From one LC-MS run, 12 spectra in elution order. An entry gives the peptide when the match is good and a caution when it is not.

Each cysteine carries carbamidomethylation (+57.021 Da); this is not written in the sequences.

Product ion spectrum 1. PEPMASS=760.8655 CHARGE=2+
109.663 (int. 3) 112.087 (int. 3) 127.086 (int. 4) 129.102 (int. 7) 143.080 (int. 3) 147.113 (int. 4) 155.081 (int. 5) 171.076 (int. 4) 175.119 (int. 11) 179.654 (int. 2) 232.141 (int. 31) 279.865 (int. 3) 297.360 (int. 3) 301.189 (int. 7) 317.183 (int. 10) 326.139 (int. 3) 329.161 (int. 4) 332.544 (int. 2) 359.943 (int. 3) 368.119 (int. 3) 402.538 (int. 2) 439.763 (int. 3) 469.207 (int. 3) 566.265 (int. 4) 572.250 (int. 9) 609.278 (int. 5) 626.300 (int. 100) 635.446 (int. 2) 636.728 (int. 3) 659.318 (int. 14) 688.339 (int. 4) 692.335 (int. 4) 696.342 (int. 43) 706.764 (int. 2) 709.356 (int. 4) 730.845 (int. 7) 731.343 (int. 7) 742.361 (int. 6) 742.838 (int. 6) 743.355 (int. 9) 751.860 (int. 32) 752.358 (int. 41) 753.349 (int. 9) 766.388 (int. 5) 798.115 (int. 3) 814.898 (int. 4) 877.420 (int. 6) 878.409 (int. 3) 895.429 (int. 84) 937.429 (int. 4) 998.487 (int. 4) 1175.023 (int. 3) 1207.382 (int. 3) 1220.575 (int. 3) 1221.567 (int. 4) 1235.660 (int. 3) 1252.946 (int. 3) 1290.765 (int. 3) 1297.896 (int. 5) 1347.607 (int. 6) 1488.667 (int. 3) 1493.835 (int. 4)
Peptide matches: {"EGPP[+15.9949]GLRGDP[+15.9949]GSHGR": "40%"}
Identified fragments: imm. R-NH3 112.087; GP-CO internal 127.086; P[+15.9949]G-CO internal 143.080; GP internal 155.081; P[+15.9949]G internal 171.076; y1 175.119; y2 232.141; y6-NH3 609.278; y6 626.300; y13-NH3^2 659.318; y14^2 696.342; precursor-H2O^2 751.860; precursor-NH3^2 752.358; b9-H2O 877.420; b9 895.429; y9-NH3 937.429; y12-NH3 1220.575

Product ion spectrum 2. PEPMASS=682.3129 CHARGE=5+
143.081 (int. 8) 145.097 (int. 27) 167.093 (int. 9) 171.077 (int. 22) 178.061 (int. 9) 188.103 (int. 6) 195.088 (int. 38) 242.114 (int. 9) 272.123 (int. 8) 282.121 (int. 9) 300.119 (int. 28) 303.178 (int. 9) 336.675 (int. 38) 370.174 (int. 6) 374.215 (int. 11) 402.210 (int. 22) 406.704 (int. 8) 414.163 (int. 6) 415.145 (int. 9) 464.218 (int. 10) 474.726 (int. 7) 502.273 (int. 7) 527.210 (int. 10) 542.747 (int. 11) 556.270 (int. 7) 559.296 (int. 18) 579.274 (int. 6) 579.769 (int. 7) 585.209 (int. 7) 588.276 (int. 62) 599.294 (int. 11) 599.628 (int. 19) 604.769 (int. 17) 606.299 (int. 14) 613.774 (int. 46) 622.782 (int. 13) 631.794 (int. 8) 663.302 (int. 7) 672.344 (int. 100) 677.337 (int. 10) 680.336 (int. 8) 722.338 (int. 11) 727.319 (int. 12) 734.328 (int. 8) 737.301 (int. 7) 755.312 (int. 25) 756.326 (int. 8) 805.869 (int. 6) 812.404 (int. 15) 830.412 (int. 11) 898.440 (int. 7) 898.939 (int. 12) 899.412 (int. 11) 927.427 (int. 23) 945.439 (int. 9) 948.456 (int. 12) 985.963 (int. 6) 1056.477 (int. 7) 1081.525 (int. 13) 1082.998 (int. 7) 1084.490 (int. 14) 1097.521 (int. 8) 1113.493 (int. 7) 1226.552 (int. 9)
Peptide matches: {"GHSGM[+15.9949]DGLKGQP[+15.9949]GAQGVKGEP[+15.9949]GAP[+15.9949]GENGTP[+15.9949]GQAGAR": "35%"}
Identified fragments: P[+15.9949]G-CO internal 143.081; a2 167.093; P[+15.9949]G internal 171.077; b2 195.088; QP[+15.9949] internal 242.114; GTP[+15.9949] internal 272.123; b3 282.121; GEP[+15.9949] internal 300.119; y3 303.178; y7^2 336.675; QP[+15.9949]GA internal 370.174; y4 374.215; y9-H2O^2 406.704; P[+15.9949]GEN internal 414.163; y10-NH3^2 464.218; y5 502.273; b11^2 542.747; y6 559.296; y13-NH3^2 613.774; b14^2 663.302; y7 672.344; b23^3 722.338; b15^2 727.319; y16-NH3^2 734.328; y9-H2O 812.404; y9 830.412; b9 899.412; y10-NH3 927.427; y11-NH3 1056.477; b23^2 1082.998; b11 1084.490; y24-NH3^2 1097.521; y12-NH3 1113.493

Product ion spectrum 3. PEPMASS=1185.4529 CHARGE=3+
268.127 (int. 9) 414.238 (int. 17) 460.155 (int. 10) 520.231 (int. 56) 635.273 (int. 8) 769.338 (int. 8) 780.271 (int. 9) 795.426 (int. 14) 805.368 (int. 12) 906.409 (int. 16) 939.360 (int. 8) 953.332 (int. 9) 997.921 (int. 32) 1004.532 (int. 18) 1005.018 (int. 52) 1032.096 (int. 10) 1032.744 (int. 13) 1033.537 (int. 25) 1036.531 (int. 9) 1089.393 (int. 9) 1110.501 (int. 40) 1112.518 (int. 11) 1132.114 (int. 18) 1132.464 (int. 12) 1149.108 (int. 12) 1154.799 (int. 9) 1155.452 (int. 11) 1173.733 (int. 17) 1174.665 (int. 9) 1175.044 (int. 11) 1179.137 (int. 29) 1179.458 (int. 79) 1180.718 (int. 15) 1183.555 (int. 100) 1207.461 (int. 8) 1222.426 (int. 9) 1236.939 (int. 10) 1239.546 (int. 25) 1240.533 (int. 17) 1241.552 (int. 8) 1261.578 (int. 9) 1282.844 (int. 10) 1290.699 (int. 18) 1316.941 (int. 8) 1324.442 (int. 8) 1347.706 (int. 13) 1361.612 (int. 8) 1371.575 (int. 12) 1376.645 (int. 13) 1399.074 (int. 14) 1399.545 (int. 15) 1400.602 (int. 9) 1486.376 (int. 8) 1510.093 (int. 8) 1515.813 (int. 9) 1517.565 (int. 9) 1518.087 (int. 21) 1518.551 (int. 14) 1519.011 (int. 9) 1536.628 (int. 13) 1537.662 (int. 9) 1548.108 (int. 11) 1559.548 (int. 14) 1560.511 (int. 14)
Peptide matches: {"CPSDCHGQGRCEDGQCICHEGFTGLDCGQR selected as M+1": "90%"}
Chemical formula: C136H209N49O52S6; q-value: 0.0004; Organism: Mus musculus
Identified fragments: b4 460.155; y4 520.231; b13^2 780.271; y7 805.368; y8 906.409; y17^2 997.921; b18^2 1089.393; y10 1110.501; b10 1155.452; precursor-H2O^3 1179.137; precursor-NH3^3 1179.458; b20^2 1222.426; y11 1239.546; y24^2 1399.074; b26^2 1517.565; y13 1536.628; b13 1559.548

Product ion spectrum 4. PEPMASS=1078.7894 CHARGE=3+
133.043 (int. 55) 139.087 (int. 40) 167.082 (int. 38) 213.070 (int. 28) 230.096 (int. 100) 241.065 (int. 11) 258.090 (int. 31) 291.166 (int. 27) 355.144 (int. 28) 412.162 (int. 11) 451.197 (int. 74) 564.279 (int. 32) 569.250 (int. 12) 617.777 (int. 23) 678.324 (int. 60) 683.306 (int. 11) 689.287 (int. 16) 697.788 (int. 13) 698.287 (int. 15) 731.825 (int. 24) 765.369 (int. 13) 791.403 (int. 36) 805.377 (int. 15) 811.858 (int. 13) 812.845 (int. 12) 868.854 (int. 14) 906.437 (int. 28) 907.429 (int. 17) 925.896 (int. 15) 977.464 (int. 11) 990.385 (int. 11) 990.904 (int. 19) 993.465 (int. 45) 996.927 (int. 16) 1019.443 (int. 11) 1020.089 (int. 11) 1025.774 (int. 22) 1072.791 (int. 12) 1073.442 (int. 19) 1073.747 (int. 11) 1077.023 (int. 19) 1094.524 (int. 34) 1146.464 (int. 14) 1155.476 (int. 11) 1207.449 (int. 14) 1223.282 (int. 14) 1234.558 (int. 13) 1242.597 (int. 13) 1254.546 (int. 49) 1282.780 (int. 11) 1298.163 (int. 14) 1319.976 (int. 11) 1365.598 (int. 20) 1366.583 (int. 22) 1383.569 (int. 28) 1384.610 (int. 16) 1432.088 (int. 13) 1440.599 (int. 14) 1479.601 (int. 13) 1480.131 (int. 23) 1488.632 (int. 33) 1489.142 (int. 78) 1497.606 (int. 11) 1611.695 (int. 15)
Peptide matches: {"CPPGFTQHHTACIDNN[+0.9840]ECTSDINLCGSK": "35%", "CPPGFTQHHTACIDN[+0.9840]NECTSDINLCGSK": "35%", "CPPGFTQHHTACIDNNECTSDINLCGSK selected as M+1": "20%"}
Organism: Mus musculus
Identified fragments, assuming the first: a1 133.043; a2 230.096; b2 258.090; y3 291.166; b3 355.144; b4 412.162; y4 451.197; y5 564.279; b11^2 617.777; y6 678.324; b12-NH3^2 689.287; b12^2 697.788; b12^2 M+1 698.287; y7 791.403; b14^2 811.858; b15^2 868.854; y8 906.437; b17^2 990.904; y9 993.465; precursor-H2O^3 1072.791; y10 1094.524; b10-NH3 1146.464; y20^2 1155.476; b11 1234.558; y11 1254.546; y12-H2O 1365.598; y12-NH3 1366.583; y12 1383.569; y25-NH3^2 1432.088; y25^2 1440.599; y26-H2O^2 1480.131; y26^2 1489.142

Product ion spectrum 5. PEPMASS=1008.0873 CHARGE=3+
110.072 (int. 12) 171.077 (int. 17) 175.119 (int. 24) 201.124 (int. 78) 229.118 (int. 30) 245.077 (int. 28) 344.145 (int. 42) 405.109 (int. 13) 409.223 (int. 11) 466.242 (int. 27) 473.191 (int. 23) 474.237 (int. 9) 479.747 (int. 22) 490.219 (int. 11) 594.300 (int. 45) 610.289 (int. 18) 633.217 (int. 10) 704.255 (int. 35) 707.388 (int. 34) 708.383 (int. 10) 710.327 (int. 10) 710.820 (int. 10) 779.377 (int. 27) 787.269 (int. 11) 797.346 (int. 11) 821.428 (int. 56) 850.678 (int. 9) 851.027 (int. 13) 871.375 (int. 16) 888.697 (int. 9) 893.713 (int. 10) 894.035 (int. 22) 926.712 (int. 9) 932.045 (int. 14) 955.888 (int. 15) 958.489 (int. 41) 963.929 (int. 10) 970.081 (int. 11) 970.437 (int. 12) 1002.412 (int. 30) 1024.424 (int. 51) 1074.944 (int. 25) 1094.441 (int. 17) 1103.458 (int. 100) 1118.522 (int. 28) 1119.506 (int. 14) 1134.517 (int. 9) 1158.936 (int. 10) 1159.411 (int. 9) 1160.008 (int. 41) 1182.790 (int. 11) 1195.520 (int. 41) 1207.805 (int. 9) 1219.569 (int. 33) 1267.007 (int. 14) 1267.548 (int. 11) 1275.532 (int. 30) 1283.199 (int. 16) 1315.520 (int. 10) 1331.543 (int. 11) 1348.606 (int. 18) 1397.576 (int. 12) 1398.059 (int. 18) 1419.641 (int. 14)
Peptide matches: {"DLDECALGTHN[+0.9840]CSEAETCHNIQGSFR": "95%"}
Chemical formula: C120H184N38O48S3; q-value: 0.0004; Organism: Mus musculus
Identified fragments: imm. H 110.072; y1 175.119; a2 201.124; b2 229.118; DE internal 245.077; b3 344.145; DEC internal 405.109; y3 409.223; y4 466.242; b4 473.191; y8^2 479.747; y5 594.300; y10^2 610.289; b5 633.217; b6 704.255; y6 707.388; y12^2 710.327; y7 821.428; y24^3 932.045; y16^2 955.888; y8 958.489; precursor-NH3^3 1002.412; y17^2 1024.424; y18^2 1074.944; b10-H2O 1094.441; y19^2 1103.458; y9 1118.522; y20^2 1160.008; y21^2 1195.520; y10 1219.569; y22-NH3^2 1267.007; y22^2 1275.532; y23-NH3^2 1331.543; y11 1348.606; y24^2 1397.576; y12 1419.641

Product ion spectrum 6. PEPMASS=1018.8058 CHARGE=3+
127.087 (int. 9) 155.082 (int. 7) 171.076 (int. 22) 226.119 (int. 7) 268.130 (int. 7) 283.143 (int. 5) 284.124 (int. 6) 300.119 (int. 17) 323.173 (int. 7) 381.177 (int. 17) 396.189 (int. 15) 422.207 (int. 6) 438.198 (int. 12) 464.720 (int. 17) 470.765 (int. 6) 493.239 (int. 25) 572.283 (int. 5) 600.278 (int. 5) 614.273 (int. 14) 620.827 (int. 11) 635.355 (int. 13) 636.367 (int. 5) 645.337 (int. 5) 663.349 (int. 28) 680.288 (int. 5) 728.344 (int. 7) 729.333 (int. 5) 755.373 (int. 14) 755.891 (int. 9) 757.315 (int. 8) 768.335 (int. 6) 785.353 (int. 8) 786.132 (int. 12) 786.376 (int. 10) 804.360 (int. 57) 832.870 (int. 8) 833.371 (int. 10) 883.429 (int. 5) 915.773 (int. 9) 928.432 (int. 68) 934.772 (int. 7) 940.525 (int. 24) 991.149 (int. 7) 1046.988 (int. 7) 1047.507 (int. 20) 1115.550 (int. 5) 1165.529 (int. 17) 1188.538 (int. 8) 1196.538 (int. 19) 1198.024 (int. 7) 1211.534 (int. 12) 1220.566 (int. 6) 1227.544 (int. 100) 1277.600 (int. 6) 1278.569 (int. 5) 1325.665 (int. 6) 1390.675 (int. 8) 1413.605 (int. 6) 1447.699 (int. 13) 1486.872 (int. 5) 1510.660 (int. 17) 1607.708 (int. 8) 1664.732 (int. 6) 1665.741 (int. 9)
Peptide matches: {"GLP[+15.9949]GPPGAP[+15.9949]GPQGFQGPPGEP[+15.9949]GEP[+15.9949]GGSGPMGPR": "30%"}
Identified fragments: GP-CO internal 127.087; GP internal 155.082; P[+15.9949]G internal 171.076; PQ internal 226.119; P[+15.9949]GP internal 268.130; PGE internal 284.124; GEP[+15.9949] internal 300.119; b4-H2O 323.173; PPGE internal 381.177; P[+15.9949]GPQ internal 396.189; P[+15.9949]GPPG internal 422.207; y10^2 464.720; P[+15.9949]GPPGA internal 493.239; P[+15.9949]GPQGF internal 600.278; y13^2 614.273; a8 635.355; b8-H2O 645.337; b8 663.349; y17^2 804.360; y18^2 832.870; y18^2 M+1 833.371; y10 928.432; b13 1115.550; y25^2 1196.538; y13 1227.544; b15 1390.675; y15 1413.605; b16 1447.699; y16 1510.660; y17 1607.708; y18 1664.732; y18 M+1 1665.741

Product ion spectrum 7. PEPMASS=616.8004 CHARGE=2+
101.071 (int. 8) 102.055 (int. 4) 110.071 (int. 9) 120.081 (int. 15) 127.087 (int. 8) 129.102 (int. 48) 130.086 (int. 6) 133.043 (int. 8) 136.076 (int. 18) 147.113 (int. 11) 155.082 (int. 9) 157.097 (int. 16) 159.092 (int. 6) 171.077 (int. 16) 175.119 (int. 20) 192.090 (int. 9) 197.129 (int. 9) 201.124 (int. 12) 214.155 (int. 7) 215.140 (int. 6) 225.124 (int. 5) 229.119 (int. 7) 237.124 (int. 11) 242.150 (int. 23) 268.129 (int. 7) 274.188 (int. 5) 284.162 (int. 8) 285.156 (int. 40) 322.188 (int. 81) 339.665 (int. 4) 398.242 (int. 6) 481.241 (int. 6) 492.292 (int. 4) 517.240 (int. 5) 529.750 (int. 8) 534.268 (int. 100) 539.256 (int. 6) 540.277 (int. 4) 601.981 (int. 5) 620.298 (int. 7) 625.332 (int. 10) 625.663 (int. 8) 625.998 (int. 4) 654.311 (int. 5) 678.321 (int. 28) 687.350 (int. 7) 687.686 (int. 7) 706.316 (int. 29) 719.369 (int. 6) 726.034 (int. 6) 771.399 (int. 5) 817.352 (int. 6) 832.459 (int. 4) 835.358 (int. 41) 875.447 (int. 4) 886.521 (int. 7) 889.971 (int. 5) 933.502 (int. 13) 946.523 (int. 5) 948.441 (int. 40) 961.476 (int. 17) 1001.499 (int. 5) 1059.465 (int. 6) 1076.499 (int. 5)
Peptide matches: {"[+43.0058]-IQIEGDPDFR": "90%"}
Chemical formula: C53H81N15O19; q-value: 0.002; Organism: Mus musculus
Identified fragments: imm. Q 101.071; imm. E 102.055; imm. F 120.081; a1 129.102; b1 157.097; y1 175.119; QI-CO internal 214.155; QI internal 242.150; b2-NH3 268.129; b2 285.156; y2 322.188; b3 398.242; y4-NH3 517.240; y9-H2O^2 529.750; y4 534.268; y6 706.316; y7-H2O 817.352; y7 835.358; y8 948.441; y9 1076.499

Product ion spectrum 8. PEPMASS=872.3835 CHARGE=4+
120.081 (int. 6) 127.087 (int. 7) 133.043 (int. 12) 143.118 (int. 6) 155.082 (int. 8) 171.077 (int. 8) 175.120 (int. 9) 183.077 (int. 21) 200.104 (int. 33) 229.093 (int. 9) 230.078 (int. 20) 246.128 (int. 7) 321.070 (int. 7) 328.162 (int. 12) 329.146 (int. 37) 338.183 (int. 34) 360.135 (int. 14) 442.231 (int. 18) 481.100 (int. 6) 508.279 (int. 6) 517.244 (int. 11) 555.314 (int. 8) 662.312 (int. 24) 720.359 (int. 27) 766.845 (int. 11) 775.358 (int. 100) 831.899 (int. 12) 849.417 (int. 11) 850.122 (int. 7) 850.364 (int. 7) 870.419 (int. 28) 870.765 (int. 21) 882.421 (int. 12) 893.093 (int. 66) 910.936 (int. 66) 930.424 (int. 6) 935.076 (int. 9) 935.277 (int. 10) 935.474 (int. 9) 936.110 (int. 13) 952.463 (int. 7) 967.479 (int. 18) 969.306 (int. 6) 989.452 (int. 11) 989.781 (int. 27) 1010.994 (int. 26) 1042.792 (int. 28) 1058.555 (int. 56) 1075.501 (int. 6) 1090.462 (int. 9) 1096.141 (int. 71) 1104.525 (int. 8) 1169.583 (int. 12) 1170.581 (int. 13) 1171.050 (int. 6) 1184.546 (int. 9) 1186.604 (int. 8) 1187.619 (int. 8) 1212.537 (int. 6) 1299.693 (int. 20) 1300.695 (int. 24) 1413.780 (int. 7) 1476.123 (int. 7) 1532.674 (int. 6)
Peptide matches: {"AQCCCEPGRCWSIGTIPEACPVRGSEEYR selected as M+1": "99%"}
Chemical formula: C142H221N45O48S5; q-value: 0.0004; Organism: Mus musculus
Identified fragments: PG-CO internal 127.087; imm. C(cam) 133.043; PG internal 155.082; y1 175.120; b2-NH3 183.077; b2 200.104; CC internal 321.070; y2 338.183; b3 360.135; CCC internal 481.100; y13^3 517.244; y11^2 662.312; y13-NH3^2 766.845; y13^2 775.358; y14^2 831.899; y15^2 882.421; y23^3 893.093; y16^2 910.936; b24^3 935.076; y24^3 936.110; y17^2 967.479; y25^3 989.452; y25^3 M+1 989.781; y18^2 1010.994; y26^3 1042.792; y27^3 1096.141; y13-NH3 1532.674

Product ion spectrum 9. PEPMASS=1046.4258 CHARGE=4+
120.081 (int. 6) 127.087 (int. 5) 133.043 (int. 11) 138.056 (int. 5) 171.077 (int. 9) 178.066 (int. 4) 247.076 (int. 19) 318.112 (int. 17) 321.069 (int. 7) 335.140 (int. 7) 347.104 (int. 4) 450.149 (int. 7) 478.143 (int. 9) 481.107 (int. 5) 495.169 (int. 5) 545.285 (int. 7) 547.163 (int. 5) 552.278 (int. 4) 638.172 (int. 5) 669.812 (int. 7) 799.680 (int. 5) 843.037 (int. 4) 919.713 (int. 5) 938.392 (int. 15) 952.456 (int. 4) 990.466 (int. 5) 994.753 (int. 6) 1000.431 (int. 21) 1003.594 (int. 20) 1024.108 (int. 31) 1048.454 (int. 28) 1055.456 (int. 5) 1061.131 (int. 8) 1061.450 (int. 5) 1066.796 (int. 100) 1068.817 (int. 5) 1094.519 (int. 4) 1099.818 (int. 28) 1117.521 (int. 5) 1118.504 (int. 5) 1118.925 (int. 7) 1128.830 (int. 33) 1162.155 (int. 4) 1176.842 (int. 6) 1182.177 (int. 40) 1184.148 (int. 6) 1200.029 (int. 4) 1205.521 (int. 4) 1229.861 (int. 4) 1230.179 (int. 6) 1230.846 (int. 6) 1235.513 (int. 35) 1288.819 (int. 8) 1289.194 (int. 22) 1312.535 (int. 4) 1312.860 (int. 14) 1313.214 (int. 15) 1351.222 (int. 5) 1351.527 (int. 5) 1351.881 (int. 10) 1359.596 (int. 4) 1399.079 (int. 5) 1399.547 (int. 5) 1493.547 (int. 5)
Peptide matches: {"MDACCCSVGAAWGTEECEECPLRN[+0.9840]SREYEELCPR": "50%", "MDACCCSVGAAWGTEECEECPLRNSREYEELCPR selected as M+1": "35%"}
Organism: Mus musculus
Identified fragments, assuming the first: imm. C(cam) 133.043; b2 247.076; b3 318.112; a4 450.149; b4 478.143; y4 545.285; b5 638.172; y10^2 669.812; y19^3 843.037; y21^3 919.713; y15^2 990.466; y31^3 1289.194; y32^3 1312.860; y33^3 1351.222; y22-NH3^2 1399.079

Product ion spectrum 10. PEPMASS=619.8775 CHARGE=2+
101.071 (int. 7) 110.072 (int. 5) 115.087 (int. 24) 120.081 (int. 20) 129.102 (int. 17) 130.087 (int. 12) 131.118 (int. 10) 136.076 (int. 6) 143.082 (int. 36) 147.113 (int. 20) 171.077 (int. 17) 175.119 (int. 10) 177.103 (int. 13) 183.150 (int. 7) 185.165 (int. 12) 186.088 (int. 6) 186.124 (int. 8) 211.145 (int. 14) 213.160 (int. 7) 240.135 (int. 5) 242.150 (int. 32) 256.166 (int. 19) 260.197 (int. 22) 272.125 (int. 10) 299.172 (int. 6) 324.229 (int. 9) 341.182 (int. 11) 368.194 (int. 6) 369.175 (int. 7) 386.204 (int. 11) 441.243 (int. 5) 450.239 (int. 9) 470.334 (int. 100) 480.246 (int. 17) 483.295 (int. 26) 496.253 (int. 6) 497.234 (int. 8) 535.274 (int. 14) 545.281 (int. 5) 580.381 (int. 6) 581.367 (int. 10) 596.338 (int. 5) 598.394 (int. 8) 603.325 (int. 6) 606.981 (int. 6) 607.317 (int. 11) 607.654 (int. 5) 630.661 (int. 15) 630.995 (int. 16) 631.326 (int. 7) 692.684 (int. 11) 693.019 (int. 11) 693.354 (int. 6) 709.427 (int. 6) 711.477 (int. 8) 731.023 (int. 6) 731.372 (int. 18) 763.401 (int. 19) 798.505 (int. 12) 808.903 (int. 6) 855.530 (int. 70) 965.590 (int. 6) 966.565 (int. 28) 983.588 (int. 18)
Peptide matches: {"[+43.0058]-VIQGSLQPIIK": "85%"}
Chemical formula: C56H99N15O16; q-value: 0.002; Organism: Mus musculus
Identified fragments: imm. Q 101.071; a1 115.087; y1-H2O 129.102; y1-NH3 130.087; b1 143.082; y1 147.113; PI-CO internal 183.150; QG internal 186.088; PI internal 211.145; IQ internal 242.150; b2 256.166; y2 260.197; IQG internal 299.172; PII internal 324.229; IQGS internal 386.204; b4 441.243; y4 470.334; y9-H2O^2 483.295; y5-NH3 581.367; y5 598.394; y6 711.477; y7 798.505; y8 855.530; y9-NH3 966.565; y9 983.588

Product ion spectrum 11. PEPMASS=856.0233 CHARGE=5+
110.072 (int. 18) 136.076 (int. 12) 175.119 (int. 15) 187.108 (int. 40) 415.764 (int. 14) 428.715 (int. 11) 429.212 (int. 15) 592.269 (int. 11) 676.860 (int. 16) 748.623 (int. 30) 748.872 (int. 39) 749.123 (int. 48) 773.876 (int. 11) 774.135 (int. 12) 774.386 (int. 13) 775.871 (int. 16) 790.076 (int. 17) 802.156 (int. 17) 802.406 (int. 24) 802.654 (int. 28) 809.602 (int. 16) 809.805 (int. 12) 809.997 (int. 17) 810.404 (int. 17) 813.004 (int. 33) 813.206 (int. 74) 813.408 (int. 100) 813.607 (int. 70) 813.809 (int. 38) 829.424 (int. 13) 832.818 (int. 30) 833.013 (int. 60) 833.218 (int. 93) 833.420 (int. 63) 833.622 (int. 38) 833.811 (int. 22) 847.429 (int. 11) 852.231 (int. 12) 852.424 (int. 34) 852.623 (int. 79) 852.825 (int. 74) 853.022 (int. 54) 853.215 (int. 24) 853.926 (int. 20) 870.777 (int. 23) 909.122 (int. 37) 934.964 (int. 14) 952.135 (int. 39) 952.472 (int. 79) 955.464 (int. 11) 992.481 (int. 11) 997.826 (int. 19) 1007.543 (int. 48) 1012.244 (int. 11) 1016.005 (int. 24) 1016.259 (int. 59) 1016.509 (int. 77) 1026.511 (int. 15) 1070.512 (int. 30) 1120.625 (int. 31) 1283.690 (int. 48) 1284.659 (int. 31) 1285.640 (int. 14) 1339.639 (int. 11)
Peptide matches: {"DVPGDRTTIDLTHEDNQYSIGNLRPDTEYEVSLISRR selected as M+1": "60%", "DVPGDRTTIDLTHEDN[+0.9840]QYSIGNLRPDTEYEVSLISRR": "15%", "DVPGDRTTIDLTHEDNQYSIGN[+0.9840]LRPDTEYEVSLISRR": "10%"}
Organism: Mus musculus
Identified fragments, assuming the first: imm. H 110.072; imm. Y 136.076; y1 175.119; a2 187.108; y7^2 415.764; y11^2 676.860; y13-NH3^2 774.386; b14^2 775.871; y20^3 790.076; y35^5 813.004; y35^5 M+1 813.206; y35^5 M+2 813.408; y35^5 M+3 813.607; y36^5 832.818; y36^5 M+1 833.013; y36^5 M+2 833.218; y36^5 M+3 833.420; precursor-H2O^5 852.231; precursor-NH3^5 852.424; precursor-NH3^5 M+1 852.623; precursor-NH3^5 M+2 852.825; precursor-NH3^5 M+3 853.022; y22^3 870.777; y23^3 909.122; y24^3 952.135; y24^3 M+1 952.472; y25^3 997.826; b10 1070.512; b12 1284.659

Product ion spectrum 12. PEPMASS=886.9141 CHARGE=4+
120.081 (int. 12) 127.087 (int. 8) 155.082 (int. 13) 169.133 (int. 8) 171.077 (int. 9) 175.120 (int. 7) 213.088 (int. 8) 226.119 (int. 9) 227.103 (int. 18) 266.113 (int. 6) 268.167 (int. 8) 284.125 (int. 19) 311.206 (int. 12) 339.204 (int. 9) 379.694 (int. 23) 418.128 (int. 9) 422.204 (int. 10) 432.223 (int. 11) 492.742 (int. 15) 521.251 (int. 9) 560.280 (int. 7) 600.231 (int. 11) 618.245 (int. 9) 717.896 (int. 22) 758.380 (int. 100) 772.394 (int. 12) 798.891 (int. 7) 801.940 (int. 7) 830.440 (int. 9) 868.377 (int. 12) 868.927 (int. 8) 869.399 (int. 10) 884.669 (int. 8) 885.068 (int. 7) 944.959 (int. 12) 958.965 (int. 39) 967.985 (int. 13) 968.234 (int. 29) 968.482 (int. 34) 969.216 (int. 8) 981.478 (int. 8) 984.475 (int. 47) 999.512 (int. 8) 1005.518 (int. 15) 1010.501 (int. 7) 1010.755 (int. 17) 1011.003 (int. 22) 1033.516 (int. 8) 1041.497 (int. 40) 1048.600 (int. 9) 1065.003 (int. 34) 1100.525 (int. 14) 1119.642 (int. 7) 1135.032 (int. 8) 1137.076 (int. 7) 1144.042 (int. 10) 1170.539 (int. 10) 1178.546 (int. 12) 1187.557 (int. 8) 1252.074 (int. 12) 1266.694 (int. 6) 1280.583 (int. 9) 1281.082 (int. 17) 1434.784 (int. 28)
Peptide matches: no confident match

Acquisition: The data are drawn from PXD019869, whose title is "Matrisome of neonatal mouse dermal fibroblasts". This sample is of Mus musculus origin. Fibroblast-derived ECM decellularized (Triton X-100, ammonium hydroxide), solubilized in 8 M urea/DTT, deglycosylated, Lys-C/trypsin digested; nanoLC C18 120-min gradient, Orbitrap Velos Pro, data-dependent top-10 HCD. Experimental condition: material: extracellular matrix deposited by neonatal dermal fibroblasts; genotype: wild type; extract: decellularized matrix, urea solubilized, deglycosylated, Lys-C/trypsin digest. Digestion of the proteins employed trypsin. Spectra were acquired on LTQ Orbitrap Velos.